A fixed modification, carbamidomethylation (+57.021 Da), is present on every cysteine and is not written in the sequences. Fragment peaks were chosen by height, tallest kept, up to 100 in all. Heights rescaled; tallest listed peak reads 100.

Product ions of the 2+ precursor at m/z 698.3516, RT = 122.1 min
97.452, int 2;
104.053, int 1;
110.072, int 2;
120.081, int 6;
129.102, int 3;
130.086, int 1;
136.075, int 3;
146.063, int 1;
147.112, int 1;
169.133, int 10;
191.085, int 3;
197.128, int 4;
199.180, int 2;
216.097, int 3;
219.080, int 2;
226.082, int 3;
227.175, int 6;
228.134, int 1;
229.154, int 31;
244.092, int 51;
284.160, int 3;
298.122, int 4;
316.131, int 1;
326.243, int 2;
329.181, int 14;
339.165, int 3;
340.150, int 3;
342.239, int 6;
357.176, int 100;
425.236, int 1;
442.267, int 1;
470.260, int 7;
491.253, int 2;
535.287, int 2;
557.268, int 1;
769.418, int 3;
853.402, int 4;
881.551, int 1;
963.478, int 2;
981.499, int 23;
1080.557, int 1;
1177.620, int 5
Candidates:
1. MSPVPDLVPGSFK with a sodium ion in place of a proton (+21.982 Da); the site is not settled [about even]
Assignments:
104.053: immonium M
120.081: immonium F
129.102: y1-H2O
130.086: y1-NH3
147.112: y1
191.085: a2
219.080: b2
298.122: b3-H2O
316.131: b3
491.253: y9++
535.287: y5
963.478: y9-H2O
981.499: y9
1080.557: y10
1177.620: y11

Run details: Digested with trypsin. These spectra were measured on Q Exactive Plus.